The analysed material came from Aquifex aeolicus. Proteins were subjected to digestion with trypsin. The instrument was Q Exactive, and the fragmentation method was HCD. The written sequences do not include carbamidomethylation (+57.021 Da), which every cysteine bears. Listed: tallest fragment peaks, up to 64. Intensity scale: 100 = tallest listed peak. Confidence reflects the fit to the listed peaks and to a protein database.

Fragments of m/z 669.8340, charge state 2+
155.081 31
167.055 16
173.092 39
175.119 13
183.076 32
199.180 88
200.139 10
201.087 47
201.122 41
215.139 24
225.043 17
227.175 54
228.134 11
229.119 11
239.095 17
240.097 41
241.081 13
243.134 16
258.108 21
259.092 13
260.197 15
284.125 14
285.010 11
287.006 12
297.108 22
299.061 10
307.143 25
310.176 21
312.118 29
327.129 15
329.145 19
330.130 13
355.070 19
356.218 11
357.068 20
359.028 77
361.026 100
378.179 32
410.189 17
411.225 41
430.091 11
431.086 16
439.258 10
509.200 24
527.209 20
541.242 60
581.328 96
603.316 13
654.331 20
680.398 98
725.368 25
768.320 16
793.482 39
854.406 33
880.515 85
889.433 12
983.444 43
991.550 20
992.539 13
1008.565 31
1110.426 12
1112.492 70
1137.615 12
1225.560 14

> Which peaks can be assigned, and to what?
a2 199.18
b2 227.18
y2 307.14
internal EEA-H2O 312.12
internal EEA 330.13
b3 356.22
y3 378.18
y4 541.24
y5 654.33
y6 725.37
y7 854.41
y8 983.44
y9 1112.49

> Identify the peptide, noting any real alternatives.
* LLEEEAIYACK | 0.99

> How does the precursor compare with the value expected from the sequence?
Theory gives m/z 669.8341; the error is then -0.2 ppm.

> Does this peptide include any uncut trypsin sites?
No.

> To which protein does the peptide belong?
UTP--glucose-1-phosphate uridylyltransferase (galF, O67602), residues 237 to 247.